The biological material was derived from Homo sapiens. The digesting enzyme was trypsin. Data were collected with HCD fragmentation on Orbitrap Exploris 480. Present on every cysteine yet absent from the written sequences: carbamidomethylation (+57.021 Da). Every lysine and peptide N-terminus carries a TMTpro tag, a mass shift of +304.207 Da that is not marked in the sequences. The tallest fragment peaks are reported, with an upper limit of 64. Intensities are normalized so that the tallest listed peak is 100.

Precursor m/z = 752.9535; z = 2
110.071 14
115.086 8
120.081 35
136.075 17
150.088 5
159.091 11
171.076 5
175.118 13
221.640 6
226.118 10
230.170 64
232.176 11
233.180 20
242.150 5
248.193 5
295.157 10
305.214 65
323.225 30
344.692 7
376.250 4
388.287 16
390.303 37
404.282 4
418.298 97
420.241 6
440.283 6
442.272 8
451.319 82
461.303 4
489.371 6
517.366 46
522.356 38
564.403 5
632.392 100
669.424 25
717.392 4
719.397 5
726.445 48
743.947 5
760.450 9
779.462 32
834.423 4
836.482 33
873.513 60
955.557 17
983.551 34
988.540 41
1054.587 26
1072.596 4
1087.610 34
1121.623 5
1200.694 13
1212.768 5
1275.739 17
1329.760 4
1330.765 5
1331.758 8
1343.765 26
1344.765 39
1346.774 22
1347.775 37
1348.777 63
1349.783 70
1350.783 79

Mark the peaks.
632.39	b3
418.30	b1
451.32	y1
305.21	cleaved tag
873.51	y5
726.45	y4
517.37	b2
988.54	y6
522.36	y2
390.30	a1
120.08	immonium F
983.55	b6
1087.61	y7
836.48	b5
779.46	b4
1054.59	b7
669.42	y3
955.56	a6
489.37	a2
743.95	parent-H2O++

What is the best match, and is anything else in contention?
LVDFGFAK 99%

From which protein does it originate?
cGMP-dependent protein kinase 1 (PRKG1, Q13976), residues 500 to 507; it is shared, with other genes numbering 1.